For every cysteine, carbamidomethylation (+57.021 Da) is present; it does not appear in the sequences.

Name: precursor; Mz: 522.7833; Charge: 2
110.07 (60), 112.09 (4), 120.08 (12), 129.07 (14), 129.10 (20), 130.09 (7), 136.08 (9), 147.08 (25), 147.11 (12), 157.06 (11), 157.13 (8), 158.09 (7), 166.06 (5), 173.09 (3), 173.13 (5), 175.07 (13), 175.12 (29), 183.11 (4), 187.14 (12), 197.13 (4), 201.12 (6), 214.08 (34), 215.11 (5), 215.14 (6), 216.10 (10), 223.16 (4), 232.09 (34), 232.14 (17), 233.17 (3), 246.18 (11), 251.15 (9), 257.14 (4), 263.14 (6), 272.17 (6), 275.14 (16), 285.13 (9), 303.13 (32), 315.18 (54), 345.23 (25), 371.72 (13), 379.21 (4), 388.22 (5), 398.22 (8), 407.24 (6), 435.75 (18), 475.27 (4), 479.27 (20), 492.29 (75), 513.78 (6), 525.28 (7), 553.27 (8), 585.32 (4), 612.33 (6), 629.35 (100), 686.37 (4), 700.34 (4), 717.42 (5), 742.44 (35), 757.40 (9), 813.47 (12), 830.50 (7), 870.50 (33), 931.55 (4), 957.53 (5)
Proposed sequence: SSGAPKRDAR (70%)
Neutral mass: 1043.552 Da
Marked peaks: 742.44 [y6], 214.08 [b3-H2O], 232.09 [b3], 870.50 [y8], 303.13 [b4], 175.12 [y1], 147.08 [a2], 479.27 [y9++], 435.75 [y8++], 275.14 [a4], 175.07 [b2], 371.72 [y6++], 813.47 [y7], 157.06 [b2-H2O], 216.10 [SGA internal], 158.09 [y1-NH3], 407.24 [y7++], 513.78 [prec-H2O++], 957.53 [y9], 112.09 [immonium R-NH3]

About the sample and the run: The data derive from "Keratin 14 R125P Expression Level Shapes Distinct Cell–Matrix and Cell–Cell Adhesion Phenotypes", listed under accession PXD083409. The sample under study is from Homo sapiens. Experimental condition: material: integrin adhesion complexes from keratinocytes; time: 72 h culture; extract: DTBP-crosslinked integrin adhesion complex isolation, in-gel trypsin digestion. For digestion, trypsin was used. Mass spectrometer used: Q Exactive HF.